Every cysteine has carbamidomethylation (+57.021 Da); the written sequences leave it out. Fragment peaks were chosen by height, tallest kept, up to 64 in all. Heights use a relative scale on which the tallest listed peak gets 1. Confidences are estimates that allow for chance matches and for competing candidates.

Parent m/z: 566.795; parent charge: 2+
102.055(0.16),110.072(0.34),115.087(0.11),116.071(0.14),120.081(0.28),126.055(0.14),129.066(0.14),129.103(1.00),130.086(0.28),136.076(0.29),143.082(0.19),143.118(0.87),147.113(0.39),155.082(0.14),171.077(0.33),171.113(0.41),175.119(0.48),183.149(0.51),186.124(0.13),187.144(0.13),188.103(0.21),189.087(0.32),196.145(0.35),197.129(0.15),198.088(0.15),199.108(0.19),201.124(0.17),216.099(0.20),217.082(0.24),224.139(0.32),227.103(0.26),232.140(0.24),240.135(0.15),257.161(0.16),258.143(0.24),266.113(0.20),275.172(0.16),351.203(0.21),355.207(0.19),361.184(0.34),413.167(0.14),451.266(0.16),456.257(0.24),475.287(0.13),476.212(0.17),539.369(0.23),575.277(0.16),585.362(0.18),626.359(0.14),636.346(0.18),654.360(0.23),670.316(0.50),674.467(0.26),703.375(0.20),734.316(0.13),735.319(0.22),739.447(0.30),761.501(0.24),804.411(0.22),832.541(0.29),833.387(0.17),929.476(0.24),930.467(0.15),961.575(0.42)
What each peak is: y1-H2O = 129.103; y1-NH3 = 130.086; y1 = 147.113; a2 = 188.103; b2-H2O = 198.088; b2 = 216.099; y2-H2O = 257.161; y2-NH3 = 258.143; y2 = 275.172; y4 = 475.287; y7 = 804.411
Proposed sequence: NTLDDVTVQK
ID confidence: 90%
Modified residues: none | Monoisotopic mass: 1131.5772 Da | Intensity explained: 19% | Bonds covered: 5 of 9 | From protein: Cullin binding protein CanA (NCU08875, V5IKW9) | Location: 802-811 | Organism: Neurospora crassa | Precursor neutral mass: 1131.575 Da

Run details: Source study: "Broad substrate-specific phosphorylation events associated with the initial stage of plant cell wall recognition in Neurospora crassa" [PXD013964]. The material is from Neurospora crassa. Recorded for this sample: strain: FGSC 2489; genotype: wild type; medium: Vogel's salts, pre-grown on 2% sucrose; treatment: D-galacturonic acid + L-rhamnose; dose: 1 mM each; time: 2 minute. Proteins were subjected to digestion with trypsin. The instrument used was Q Exactive.